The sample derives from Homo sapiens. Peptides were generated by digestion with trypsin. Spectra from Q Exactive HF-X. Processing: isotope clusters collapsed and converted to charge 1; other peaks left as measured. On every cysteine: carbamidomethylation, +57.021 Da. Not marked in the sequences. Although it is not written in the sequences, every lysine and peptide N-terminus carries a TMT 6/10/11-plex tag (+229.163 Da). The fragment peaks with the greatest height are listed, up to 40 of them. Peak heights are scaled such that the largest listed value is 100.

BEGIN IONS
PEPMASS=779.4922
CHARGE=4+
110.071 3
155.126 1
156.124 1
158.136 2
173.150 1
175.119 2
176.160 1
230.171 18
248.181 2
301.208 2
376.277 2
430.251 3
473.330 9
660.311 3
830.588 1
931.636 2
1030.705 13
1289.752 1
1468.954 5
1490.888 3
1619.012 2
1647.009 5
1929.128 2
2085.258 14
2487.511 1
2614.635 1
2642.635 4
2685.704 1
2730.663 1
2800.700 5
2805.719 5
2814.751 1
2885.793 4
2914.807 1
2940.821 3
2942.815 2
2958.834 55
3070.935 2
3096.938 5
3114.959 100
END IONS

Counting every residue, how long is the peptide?
18 residues.

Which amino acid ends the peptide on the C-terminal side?
Lysine, i.e. K.

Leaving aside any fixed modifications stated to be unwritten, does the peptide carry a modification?
No.

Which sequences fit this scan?
  AEITSSNKKPILDVTKPK, probability 99%

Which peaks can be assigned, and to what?
376.277	y1
473.330	y2
830.588	y3
931.636	y4
1030.705	y5
1468.954	y9
2685.704	y16
2814.751	y17
301.208	b1
430.251	b2
1289.752	b8
1647.009	b9
2085.258	b13
2642.635	b16
1619.012	a9
2614.635	a16
3114.959	p
230.171	tag ion

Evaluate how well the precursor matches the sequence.
m/z (calc) = 779.4923; error = -0.2 ppm.

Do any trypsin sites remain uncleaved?
1 missed, following K8.

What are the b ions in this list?
b1, b2, b8, b9, b13 and b16.